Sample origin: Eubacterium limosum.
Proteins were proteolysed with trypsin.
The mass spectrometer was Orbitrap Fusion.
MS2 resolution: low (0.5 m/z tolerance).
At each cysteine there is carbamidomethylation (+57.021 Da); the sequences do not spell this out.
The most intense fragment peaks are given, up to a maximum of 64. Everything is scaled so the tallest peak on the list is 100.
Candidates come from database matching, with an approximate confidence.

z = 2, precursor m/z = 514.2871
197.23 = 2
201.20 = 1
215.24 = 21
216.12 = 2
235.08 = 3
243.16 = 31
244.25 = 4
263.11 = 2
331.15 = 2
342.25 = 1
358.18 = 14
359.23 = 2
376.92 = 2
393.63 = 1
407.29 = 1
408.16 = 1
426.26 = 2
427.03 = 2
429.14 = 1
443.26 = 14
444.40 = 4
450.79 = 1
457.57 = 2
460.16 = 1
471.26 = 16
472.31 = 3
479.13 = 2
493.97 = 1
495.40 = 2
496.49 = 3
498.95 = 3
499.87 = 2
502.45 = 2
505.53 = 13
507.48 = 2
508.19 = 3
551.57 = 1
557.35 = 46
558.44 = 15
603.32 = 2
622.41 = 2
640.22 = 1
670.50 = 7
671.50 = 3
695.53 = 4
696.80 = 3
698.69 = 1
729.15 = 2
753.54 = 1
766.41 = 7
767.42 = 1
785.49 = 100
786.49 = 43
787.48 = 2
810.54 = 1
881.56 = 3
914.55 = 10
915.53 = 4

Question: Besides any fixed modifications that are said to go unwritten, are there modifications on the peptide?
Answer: Nope.

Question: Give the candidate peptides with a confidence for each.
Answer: IEDIPELAK
Match confidence: 99%
Could also be: none in contention

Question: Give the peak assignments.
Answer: y5+ at 557.35 | y6+ +I at 670.50 | y7+ +D at 785.49 | y8+ +E at 914.55 | b2+ +IE at 243.16 | b3+ +D at 358.18 | b4+ +I at 471.26 | b8+ at 881.56 | a2+ at 215.24 | y4-NH3+ or a4+ at 443.26 | p-H2O++ at 505.53 | b3+ 13C at 359.23 | b4+ 13C at 472.31 | y5+ 13C at 558.44 | y6+ 13C at 671.50 | y7+ 13C at 786.49 | y8+ 13C at 915.53

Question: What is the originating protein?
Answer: Iron-containing alcohol dehydrogenase (PTZ04_01670, A0ABT5UJG5), residues 362 to 370 (not unique: other genes encoding it, 2).

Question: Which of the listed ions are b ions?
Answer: b2, b3, b4 and b8.

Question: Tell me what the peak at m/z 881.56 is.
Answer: m/z 881.56 = b8+; the first 8 residues (IEDIPELA), charge 1+.

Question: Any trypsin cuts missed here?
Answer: There are none.